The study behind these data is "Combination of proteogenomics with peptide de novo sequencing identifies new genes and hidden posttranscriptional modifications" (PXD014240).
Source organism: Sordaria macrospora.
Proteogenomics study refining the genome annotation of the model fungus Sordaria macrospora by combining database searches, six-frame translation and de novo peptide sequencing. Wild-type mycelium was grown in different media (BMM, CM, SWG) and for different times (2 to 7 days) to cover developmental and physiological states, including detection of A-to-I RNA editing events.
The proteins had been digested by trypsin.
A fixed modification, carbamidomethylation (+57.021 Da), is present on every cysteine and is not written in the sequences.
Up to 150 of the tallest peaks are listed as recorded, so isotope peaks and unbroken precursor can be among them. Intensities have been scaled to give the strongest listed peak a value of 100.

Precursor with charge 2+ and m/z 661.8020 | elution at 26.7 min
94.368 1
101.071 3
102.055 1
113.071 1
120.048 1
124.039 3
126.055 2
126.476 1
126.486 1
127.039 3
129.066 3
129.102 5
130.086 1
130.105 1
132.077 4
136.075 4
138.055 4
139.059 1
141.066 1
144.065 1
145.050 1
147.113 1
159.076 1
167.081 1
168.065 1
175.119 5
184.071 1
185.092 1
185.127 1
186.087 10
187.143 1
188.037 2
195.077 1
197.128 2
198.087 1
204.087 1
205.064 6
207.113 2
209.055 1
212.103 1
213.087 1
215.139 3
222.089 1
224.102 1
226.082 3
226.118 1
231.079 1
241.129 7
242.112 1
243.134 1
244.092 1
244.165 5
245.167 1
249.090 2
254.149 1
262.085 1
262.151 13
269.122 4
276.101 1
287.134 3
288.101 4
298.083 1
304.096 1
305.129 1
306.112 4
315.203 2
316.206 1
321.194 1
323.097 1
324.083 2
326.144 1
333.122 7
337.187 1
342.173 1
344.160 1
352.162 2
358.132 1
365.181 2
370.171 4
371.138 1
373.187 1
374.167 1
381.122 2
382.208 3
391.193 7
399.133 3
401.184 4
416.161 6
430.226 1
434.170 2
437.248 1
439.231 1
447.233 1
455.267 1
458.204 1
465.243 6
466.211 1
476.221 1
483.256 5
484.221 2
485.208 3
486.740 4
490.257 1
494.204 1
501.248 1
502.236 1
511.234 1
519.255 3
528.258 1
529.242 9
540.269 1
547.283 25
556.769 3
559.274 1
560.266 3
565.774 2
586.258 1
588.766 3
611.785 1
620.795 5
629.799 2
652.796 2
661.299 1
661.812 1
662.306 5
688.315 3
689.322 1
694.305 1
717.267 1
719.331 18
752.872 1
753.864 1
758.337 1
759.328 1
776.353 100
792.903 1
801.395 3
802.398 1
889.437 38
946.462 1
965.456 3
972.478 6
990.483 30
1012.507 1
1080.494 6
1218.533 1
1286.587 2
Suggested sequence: GAGM[+15.9949]TLGGDGVESR (prob. 0.99)
PTMs: oxidation on M4 | Molecular formula: C51H87N17O22S | Calculated mass: 1321.5932 Da | Matched intensity: 65% | Bond coverage: 11 of 13 | Protein: UBX domain-containing protein 1 (SMACR_03176, A0A8S8ZYP6) | Location: 193-206 | Organism: Sordaria macrospora
Fragment ions:
y1	175.119
y2	262.151
y3	391.193
y4	490.257
y5	547.283
y7	719.331
y8	776.353
y9	889.437
y10	990.483
b2	129.066
b3	186.087
b4	333.122
b5	434.170
y3-NH3	374.167
y8-H2O	758.337
y8-NH3	759.328
y10-H2O	972.478
y10-H2O²⁺	486.740
y12-H2O²⁺	588.766
b4-CH4SO	269.122
b5-CH4SO	370.171
b5-H2O	416.161
b6-CH4SO	483.256
b6-H2O	529.242
a2	101.071
a4	305.129
p-H2O²⁺	652.796
TL-CO internal	187.143
TL-H2O internal	197.128
GM[+15.9949] internal	205.064
TL internal	215.139
M[+15.9949]T-H2O internal	231.079
M[+15.9949]T internal	249.090
AGM[+15.9949] internal	276.101
GM[+15.9949]T-H2O internal	288.101
GM[+15.9949]T internal	306.112
immonium E	102.055
Probably co-isolated: NQDYLEEDAPK/2 at m/z 661.30, with y1 147.113, y2 244.165, y3 315.203, b3 358.132, y4 430.226, y5 559.274, y6 688.315, y7 801.395